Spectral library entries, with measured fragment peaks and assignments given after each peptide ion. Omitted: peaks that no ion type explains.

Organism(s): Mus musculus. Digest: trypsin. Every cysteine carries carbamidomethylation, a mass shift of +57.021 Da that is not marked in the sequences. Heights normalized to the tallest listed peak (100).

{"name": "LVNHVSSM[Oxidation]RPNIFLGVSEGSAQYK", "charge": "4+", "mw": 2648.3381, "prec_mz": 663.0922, "data": [[101.071, 10, "immonium Q"], [102.055, 20, "immonium E"], [110.072, 19, "immonium H"], [120.081, 60, "immonium F"], [129.102, 60, "y1-H2O"], [130.086, 13, "y1-NH3"], [136.076, 46, "immonium Y"], [147.112, 20, "y1"], [185.164, 9, "a2"], [189.087, 21, "int(SE-CO)"], [217.082, 22, "int(SE)"], [310.176, 25, "y2"], [436.268, 11, "a4"], [464.259, 17, "b4"], [509.274, 14, "y4"], [563.332, 19, "b5"], [596.306, 17, "y5"], [626.318, 18, "b11++"], [653.324, 100, "y6"], [682.858, 55, "b12++"], [756.395, 62, "b13++"], [764.365, 11, "y7-H2O"], [782.362, 28, "y7"], [812.935, 23, "b14++"], [841.446, 90, "b15++"], [851.393, 10, "y8-H2O"], [869.398, 50, "y8"], [890.984, 13, "b16++"], [925.494, 10, "b17-H2O++"], [1025.495, 8, "y10"], [1119.570, 11, "b10-H2O"]]}
Conf.: secure

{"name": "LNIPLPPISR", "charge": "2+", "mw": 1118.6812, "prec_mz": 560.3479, "data": [[173.129, 2, "int(IS-CO)"], [175.119, 11, "y1"], [183.113, 7, "int(IS-H2O)"], [183.148, 10, "int(IP-CO)"], [200.139, 9, "a2"], [201.123, 4, "int(IS)"], [211.108, 9, "b2-NH3"], [211.144, 8, "int(IP)"], [228.134, 76, "b2"], [285.173, 16, "y5++"], [341.220, 3, "b3"], [390.241, 2, "y7++"], [472.289, 4, "y4"], [552.312, 6, "y5-NH3"], [569.339, 27, "y5"], [682.427, 6, "y6"], [779.476, 100, "y7"], [892.563, 5, "y8"]]}
Conf.: secure

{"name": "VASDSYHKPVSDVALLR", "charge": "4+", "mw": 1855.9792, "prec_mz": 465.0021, "data": [[110.071, 41, "immonium H"], [131.082, 15, "int(AS-CO)"], [136.076, 19, "immonium Y"], [143.118, 58, "a2"], [157.133, 16, "int(AL-CO)"], [159.076, 13, "int(AS)"], [171.113, 25, "b2"], [175.072, 10, "int(SD-CO)"], [175.119, 43, "y1"], [185.128, 9, "int(AL)"], [203.066, 16, "int(SD)"], [266.161, 27, "int(HK)"], [271.177, 8, "y2-NH3"], [288.202, 32, "y2"], [399.186, 9, "int(PVSD)"], [401.286, 55, "y3"], [472.324, 100, "y4"], [571.391, 36, "y5"], [617.867, 8, "y11++"], [643.803, 12, "b12++"], [686.419, 14, "y6"], [773.454, 34, "y7"], [969.573, 61, "y9"]]}
Conf.: secure

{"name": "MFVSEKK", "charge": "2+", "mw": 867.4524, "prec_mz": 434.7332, "data": [[102.055, 19, "immonium E"], [104.053, 96, "immonium M"], [120.081, 22, "immonium F"], [129.102, 100, "y1-H2O"], [130.086, 17, "y1-NH3"], [147.112, 25, "y1"], [251.120, 72, "a2"], [275.207, 17, "y2"], [279.115, 22, "b2"], [491.281, 21, "y4"], [590.351, 48, "y5"]]}
Conf.: probable

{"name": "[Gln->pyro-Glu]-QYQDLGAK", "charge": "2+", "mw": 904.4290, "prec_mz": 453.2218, "data": [[101.071, 33, "immonium Q"], [129.066, 6, "int(GA)"], [129.102, 51, "y1-H2O"], [130.086, 28, "y1-NH3"], [136.076, 62, "immonium Y"], [147.113, 44, "y1"], [201.122, 6, "y2-NH3"], [218.150, 17, "y2"], [244.092, 9, "int(QD)"], [247.107, 100, "a2"], [275.100, 21, "b2"], [275.171, 59, "y3"], [286.140, 10, "int(DLG)"], [292.129, 7, "int(YQ)"], [307.168, 10, "y6-H2O++"], [388.255, 34, "y4"], [403.161, 20, "b3"], [503.281, 46, "y5"], [518.185, 9, "b4"], [614.315, 45, "y6-NH3"], [631.343, 13, "y6"]]}
Conf.: secure